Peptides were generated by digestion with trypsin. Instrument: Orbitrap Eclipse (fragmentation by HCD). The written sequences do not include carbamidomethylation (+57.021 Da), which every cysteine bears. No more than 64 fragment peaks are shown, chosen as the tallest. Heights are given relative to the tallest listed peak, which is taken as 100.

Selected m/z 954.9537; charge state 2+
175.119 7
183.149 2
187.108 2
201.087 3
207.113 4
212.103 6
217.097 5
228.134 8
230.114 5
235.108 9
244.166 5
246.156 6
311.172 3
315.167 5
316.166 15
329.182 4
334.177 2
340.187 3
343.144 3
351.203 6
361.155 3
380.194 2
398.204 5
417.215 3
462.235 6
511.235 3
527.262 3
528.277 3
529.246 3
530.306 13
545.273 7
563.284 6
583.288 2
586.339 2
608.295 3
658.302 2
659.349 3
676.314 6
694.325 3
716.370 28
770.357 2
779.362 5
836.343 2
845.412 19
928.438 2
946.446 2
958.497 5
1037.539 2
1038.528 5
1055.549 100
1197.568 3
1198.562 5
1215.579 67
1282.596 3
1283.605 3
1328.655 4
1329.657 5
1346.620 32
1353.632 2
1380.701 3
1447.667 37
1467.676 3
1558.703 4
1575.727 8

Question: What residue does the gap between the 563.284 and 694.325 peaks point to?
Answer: The gap comes to 131.041. The residue that fits is methionine (M), residue mass 131.040.

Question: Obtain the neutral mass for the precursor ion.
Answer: Using (m/z − 1.00728) × 2, the mass is 1907.893 Da.

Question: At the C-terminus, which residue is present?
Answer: R, that is, arginine.

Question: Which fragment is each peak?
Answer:
ion	m/z
y1	175.119
int SV	187.108
a2	207.113
int QT-H2O	212.103
b2-H2O	217.097
int VQ	228.134
int QT	230.114
b2	235.108
y2	246.156
int VQT-H2O	311.172
int SVQ	315.167
b3-H2O	316.166
int VQT	329.182
b3	334.177
int PIE	340.187
int QTM-H2O	343.144
int QTM	361.155
b4	462.235
y10 2+	528.277
y5	530.306
b5-H2O	545.273
b5	563.284
y11 2+	608.295
y6	659.349
b6-H2O	676.314
b6	694.325
y7	716.370
y14-H2O 2+	779.362
b7-H2O	836.343
y8	845.412
parent-NH3 2+	946.446
y9	958.497
y10-H2O	1037.539
y10-NH3	1038.528
y10	1055.549
y11-H2O	1197.568
y11-NH3	1198.562
y11	1215.579
y12	1346.620
y13	1447.667
y14-NH3	1558.703
y14	1575.727

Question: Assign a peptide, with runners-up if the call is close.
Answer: FSVQTMCPIEGEGNIAR (99%)

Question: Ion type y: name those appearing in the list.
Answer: y1, y2, y5, y6, y7, y8, y9, y10, y11, y12, y13 and y14.

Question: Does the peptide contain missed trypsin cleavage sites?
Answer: None were missed.

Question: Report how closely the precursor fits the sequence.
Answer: Calc. m/z 954.9508, error +3.1 ppm.